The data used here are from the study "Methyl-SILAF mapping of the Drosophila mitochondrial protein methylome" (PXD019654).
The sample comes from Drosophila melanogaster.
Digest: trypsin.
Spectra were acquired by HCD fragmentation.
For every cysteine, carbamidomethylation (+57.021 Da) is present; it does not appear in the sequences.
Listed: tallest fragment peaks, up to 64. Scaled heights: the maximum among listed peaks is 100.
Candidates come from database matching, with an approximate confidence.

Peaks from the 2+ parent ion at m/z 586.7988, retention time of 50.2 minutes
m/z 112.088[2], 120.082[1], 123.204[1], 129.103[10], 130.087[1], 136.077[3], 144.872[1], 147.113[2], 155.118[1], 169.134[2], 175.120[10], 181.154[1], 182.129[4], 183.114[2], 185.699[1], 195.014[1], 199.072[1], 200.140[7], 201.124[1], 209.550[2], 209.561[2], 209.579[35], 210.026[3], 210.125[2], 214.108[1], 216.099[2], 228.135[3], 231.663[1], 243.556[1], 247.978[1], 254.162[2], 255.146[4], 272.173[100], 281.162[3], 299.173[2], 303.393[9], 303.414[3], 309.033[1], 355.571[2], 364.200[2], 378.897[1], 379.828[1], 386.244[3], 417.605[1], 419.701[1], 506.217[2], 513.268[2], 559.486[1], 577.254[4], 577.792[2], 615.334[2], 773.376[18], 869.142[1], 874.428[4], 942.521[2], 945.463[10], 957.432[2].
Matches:
#1 QVATPVAGCNR - high, 99%
PTMs: only the fixed ones | Bond coverage: 6 of 10 | Precursor neutral mass: 1171.583 Da
Peaks accounted for: 175.120 -> y1+; 506.217 -> y4+; 577.254 -> y5+; 773.376 -> y7+; 874.428 -> y8+; 945.463 -> y9+; 228.135 -> b2+; 299.173 -> b3+; 210.125 -> b2-H2O+; 281.162 -> b3-H2O+; 200.140 -> a2+; 577.792 -> precursor-H2O++; 112.088 -> immonium R-NH3